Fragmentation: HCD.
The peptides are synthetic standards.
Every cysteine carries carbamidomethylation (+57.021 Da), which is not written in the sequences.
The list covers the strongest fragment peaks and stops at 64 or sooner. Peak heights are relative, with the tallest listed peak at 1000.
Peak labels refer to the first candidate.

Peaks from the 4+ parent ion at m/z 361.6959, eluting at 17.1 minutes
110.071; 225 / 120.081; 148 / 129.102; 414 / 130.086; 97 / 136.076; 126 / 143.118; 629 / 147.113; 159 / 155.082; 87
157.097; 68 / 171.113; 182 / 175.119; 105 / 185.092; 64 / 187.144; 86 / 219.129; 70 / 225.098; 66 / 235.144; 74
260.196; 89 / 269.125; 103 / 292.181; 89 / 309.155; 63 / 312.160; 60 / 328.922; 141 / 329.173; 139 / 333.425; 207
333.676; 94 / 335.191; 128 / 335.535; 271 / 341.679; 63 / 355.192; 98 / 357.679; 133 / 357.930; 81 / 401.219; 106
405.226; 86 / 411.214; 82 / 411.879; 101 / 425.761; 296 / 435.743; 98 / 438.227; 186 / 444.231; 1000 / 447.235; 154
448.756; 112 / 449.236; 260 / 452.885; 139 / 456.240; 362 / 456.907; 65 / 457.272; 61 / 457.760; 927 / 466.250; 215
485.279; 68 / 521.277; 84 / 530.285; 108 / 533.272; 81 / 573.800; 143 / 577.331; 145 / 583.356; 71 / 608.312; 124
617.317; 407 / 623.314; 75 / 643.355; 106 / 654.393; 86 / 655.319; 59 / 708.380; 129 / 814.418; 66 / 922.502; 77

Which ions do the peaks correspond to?
- y1 +K, 147.113
- y3 +ST, 335.191
- y5 +GG, 449.236
- y6 +K, 577.331
- y9 +TLM, 922.502
- y10^2 +H, 530.285
- y11^2 +S, 573.800
- y12^2 +S, 617.317
- y12^3, 411.879
- y13^3 +P, 444.231
- y13^4, 333.425
- b6, 623.314
- b6^2, 312.160
- y1-H2O, 129.102
- y1-NH3, 130.086
- y10-H2O^2, 521.277
- y12-H2O^2, 608.312
- H immonium, 110.071
- y13^4 isotope, 333.676

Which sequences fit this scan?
{"IPSSHTLMKGGSTK": "very high, 99%"}